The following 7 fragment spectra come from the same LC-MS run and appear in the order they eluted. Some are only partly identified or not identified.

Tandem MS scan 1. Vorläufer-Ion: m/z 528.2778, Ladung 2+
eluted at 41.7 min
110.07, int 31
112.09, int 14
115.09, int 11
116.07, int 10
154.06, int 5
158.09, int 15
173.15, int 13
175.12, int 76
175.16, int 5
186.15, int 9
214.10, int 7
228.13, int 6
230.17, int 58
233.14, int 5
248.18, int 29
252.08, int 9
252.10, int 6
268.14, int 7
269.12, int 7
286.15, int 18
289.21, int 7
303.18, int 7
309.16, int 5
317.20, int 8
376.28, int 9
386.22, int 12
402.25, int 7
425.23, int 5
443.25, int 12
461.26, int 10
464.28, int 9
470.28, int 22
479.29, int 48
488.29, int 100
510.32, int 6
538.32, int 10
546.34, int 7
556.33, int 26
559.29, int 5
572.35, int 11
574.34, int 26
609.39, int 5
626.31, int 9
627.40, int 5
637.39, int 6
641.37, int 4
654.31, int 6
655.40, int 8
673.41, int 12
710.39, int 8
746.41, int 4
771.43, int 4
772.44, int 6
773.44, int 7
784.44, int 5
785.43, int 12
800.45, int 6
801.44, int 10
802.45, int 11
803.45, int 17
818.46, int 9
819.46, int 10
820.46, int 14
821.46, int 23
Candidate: (+229.16)-SS(+79.97)GLVQR
Assignment confidence: 0.98
Assignments: y1 +R 175.12 | y2 +Q 303.18 | y3 +V 402.25 | y5 +GL 572.35 | b1 +(+229.16)-S 317.20 | b4 +S(+79.97)GL 654.31 | y1-NH3 158.09 | y2-NH3 286.15 | y6-H3PO4 641.37 | b2-H3PO4 386.22 | b3-H3PO4 443.25 | b4-H3PO4 556.33 | b5-H3PO4 655.40 | a1 289.21 | a4 626.31 | prec-H3PO4++ 479.29 | immonium R-NH3 112.09 | cleaved tag 230.17

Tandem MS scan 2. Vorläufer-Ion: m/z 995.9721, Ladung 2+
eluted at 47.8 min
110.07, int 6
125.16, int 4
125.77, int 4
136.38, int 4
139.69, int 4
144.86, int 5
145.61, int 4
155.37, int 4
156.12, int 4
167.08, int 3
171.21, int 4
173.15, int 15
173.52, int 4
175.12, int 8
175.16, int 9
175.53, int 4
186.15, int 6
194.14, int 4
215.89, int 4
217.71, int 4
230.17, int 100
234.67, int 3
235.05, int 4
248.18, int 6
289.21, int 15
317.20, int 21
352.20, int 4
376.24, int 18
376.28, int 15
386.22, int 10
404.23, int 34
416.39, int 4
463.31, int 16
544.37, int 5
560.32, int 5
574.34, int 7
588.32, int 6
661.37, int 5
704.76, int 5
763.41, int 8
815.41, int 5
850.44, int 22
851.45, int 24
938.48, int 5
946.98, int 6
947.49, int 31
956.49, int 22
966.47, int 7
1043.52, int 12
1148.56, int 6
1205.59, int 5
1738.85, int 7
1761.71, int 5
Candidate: (+229.16)-SSPST(+79.97)GSLDSGNESK(+229.16)
Assignment confidence: 0.55
Alternative assignments: (+229.16)-SSPSTGS(+79.97)LDSGNESK(+229.16) (prob. 0.40)
Localization is not certain.
Assignments (best match): y1 +K(+229.16) 376.28 | y2 +S 463.31 | y5 +GNE 763.41 | y6 +S 850.44 | b1 +(+229.16)-S 317.20 | b2 +S 404.23 | b4 +PS 588.32 | y3-H2O 574.34 | y9-NH3 1148.56 | y10-NH3 1205.59 | b2-H2O 386.22 | b7-H3PO4 815.41 | b9-H3PO4 1043.52 | a1 289.21 | a2 376.24 | a4 560.32 | prec-H3PO4++ 946.98 | cleaved tag 230.17 | y6 isotope 851.45

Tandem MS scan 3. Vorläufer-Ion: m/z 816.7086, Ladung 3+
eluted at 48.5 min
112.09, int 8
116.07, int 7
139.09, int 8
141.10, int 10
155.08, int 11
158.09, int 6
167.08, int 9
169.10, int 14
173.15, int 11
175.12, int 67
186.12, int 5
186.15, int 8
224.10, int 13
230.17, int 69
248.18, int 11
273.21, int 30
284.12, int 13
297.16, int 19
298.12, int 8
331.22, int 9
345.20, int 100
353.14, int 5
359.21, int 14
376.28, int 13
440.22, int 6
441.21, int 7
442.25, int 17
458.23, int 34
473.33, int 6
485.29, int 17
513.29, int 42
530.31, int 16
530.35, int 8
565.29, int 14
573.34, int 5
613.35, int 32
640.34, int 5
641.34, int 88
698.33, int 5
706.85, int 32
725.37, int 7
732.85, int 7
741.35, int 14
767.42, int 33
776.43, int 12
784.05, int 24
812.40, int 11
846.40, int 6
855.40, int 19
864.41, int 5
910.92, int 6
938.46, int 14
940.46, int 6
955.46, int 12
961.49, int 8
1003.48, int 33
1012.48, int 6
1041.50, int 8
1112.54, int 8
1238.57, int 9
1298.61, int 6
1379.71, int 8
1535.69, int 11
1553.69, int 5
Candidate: (+229.16)-DPAQPMS(+79.97)PGEATQSGARPADR
Assignment confidence: 0.90
Assignments: y1 +R 175.12 | y4 +PAD 458.23 | y11++ 565.29 | y14++ +PGE 706.85 | b1 +(+229.16)-D 345.20 | b2 +P 442.25 | b3 +A 513.29 | b4 +Q 641.34 | y1-NH3 158.09 | y4-H2O 440.22 | y4-NH3 441.21 | y7-NH3 725.37 | y8-NH3 812.40 | y9-NH3 940.46 | y10-NH3 1041.50 | y11-NH3 1112.54 | y13-NH3 1298.61 | y14-NH3++ 698.33 | y15-H3PO4++ 741.35 | y17-H3PO4++ 855.40 | y20-H3PO4++ 1003.48 | b7-H3PO4 938.46 | a3 485.29 | a4 613.35 | prec-H3PO4+++ 784.05 | int. PA-CO 141.10 | int. PG 155.08 | int. PA 169.10 | int. PGE 284.12 | int. PAQ 297.16 | immonium R-NH3 112.09 | cleaved tag 230.17

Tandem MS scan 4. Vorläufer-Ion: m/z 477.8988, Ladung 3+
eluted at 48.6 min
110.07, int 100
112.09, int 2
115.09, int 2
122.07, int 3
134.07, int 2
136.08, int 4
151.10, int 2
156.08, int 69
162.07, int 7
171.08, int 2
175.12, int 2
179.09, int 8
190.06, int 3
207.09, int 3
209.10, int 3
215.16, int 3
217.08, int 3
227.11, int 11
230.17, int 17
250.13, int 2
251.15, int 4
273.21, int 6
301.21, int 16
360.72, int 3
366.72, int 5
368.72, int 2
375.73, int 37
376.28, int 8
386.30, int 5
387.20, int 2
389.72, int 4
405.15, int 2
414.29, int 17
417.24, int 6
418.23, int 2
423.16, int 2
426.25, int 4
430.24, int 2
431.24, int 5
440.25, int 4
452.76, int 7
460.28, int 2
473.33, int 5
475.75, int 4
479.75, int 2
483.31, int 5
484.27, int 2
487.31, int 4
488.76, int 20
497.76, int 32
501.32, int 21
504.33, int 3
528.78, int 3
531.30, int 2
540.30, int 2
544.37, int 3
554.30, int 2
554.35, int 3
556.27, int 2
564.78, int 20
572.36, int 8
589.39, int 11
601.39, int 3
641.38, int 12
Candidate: (+229.16)-ALSAS(+79.97)HTDLAH
Assignment confidence: 0.98
Assignments: y1 +H 156.08 | y2 +A 227.11 | y5 +TDL 556.27 | b1 +(+229.16)-A 301.21 | b2 +L 414.29 | b3 +S 501.32 | b4 +A 572.36 | y2-H2O 209.10 | b3-H2O 483.31 | b4-H2O 554.35 | b5-H3PO4 641.38 | b6-H3PO4++ 389.72 | b7-H3PO4++ 440.25 | b8-H3PO4++ 497.76 | b9-H3PO4++ 554.30 | a1 273.21 | a2 386.30 | a3 473.33 | a4 544.37 | int. TD 217.08 | immonium H 110.07 | cleaved tag 230.17

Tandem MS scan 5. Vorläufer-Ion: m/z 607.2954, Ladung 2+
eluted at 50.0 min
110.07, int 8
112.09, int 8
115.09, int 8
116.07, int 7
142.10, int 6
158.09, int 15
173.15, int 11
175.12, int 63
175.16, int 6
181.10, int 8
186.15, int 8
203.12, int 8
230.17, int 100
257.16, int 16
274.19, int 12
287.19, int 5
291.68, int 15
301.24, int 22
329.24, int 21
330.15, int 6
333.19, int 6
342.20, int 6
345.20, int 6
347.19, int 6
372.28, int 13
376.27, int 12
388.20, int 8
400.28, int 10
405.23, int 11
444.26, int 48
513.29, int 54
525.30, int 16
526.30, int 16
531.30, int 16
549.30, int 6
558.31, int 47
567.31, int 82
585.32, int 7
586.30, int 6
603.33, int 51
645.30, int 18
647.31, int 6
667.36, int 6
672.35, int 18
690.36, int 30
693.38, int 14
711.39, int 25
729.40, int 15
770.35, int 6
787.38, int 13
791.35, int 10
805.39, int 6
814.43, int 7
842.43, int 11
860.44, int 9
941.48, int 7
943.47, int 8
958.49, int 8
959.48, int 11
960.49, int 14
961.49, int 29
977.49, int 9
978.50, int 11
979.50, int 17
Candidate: (+229.16)-VDS(+79.97)PTMVR
Assignment confidence: 0.99
Assignments: y1 +R 175.12 | y2 +V 274.19 | y3 +M 405.23 | y5 +PT 603.33 | b1 +(+229.16)-V 329.24 | b2 +D 444.26 | y1-NH3 158.09 | y2-NH3 257.16 | y3-NH3 388.20 | y5-H2O 585.32 | y5-NH3 586.30 | y6-H3PO4 672.35 | y7-H3PO4 787.38 | b3-H3PO4 513.29 | b5-H3PO4 711.39 | b5-H2O 791.35 | b6-H3PO4 842.43 | a1 301.24 | prec-H3PO4++ 558.31 | int. PTM 330.15 | immonium R-NH3 112.09 | cleaved tag 230.17

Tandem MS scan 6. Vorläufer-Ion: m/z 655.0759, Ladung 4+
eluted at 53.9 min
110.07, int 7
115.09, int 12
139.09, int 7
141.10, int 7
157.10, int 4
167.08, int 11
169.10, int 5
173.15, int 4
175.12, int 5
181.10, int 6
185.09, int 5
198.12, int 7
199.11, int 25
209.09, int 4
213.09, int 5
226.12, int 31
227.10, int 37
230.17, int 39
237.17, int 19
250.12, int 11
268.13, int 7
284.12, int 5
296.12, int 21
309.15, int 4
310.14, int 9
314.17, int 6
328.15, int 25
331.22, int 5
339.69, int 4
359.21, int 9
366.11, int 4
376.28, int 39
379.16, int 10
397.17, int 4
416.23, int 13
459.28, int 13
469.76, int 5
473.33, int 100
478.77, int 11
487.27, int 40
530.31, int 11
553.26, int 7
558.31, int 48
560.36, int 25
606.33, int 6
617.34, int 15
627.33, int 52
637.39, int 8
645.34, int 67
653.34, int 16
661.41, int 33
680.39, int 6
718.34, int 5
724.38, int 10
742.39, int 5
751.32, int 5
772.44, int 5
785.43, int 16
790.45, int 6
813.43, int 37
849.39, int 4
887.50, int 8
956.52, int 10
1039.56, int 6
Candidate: (+229.16)-EGAASPAPETPQPTS(+79.97)PETSPK(+229.16)
Assignment confidence: 0.85
Alternative assignments: (+229.16)-EGAASPAPET(+79.97)PQPTSPETSPK(+229.16) (prob. 0.10)
Localization is not certain.
Assignments (best match): y1 +K(+229.16) 376.28 | y2 +P 473.33 | y2++ 237.17 | y3 +S 560.36 | y4 +T 661.41 | y5 +E 790.45 | y6 +P 887.50 | b1 +(+229.16)-E 359.21 | b2 +G 416.23 | b3 +A 487.27 | b4 +A 558.31 | b5 +S 645.34 | b6 +P 742.39 | b7 +A 813.43 | y5-H2O 772.44 | y7-H3PO4 956.52 | y7-H3PO4++ 478.77 | b5-H2O 627.33 | b6-H2O 724.38 | a1 331.22 | a3 459.28 | a4 530.31 | a5 617.34 | a7 785.43 | int. PA-CO 141.10 | int. SP-CO 157.10 | int. SP-H2O 167.08 | int. PA 169.10 | int. TP-H2O 181.10 | int. SP 185.09 | int. PQ-CO 198.12 | int. TP 199.11 | int. PE-H2O 209.09 | int. PQ 226.12 | int. PE 227.10 | int. PET-H2O 310.14 | int. PET 328.15 | int. PTS(+79.97) 366.11 | int. PETPQ 553.26 | cleaved tag 230.17

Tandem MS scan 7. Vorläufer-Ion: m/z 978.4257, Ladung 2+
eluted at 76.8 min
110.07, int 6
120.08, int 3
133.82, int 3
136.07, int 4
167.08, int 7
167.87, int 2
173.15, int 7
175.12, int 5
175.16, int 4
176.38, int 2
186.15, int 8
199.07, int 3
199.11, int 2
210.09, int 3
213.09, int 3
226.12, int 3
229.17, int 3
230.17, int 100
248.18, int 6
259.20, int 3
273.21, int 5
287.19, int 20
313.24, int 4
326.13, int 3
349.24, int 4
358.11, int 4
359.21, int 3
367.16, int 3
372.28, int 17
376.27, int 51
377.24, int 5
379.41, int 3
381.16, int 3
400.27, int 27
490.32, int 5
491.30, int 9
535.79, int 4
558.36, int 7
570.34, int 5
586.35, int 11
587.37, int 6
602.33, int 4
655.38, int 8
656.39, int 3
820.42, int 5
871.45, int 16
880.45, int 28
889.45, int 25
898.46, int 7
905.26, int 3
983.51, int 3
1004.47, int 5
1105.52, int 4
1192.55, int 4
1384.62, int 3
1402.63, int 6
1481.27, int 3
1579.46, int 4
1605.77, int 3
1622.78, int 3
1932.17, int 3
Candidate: (+229.16)-GLWS(+79.97)TDS(+79.97)AEEDK(+229.16)
Assignment confidence: 0.98
Assignments: y1 +K(+229.16) 376.27 | y2 +D 491.30 | y5 +AEE 820.42 | b1 +(+229.16)-G 287.19 | b2 +L 400.27 | b3 +W 586.35 | y3-H2O 602.33 | y6-H3PO4 889.45 | y7-H3PO4 1004.47 | y8-H3PO4 1105.52 | b4-H3PO4 655.38 | b6-H3PO4 871.45 | a1 259.20 | a2 372.28 | a3 558.36 | cleaved tag 230.17

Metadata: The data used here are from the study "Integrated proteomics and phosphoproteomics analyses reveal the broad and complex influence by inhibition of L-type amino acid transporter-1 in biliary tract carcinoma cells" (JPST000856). Taxon: Homo sapiens. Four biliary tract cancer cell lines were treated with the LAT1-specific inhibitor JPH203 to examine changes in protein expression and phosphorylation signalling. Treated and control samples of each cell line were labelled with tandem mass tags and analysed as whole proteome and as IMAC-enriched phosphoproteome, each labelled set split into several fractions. Sample details: strain: HuCCT1; material: biliary tract cancer cells; extract: IMAC phosphopeptide enrichment. Peptides were generated by digestion with trypsin. Instrument of acquisition: Q Exactive.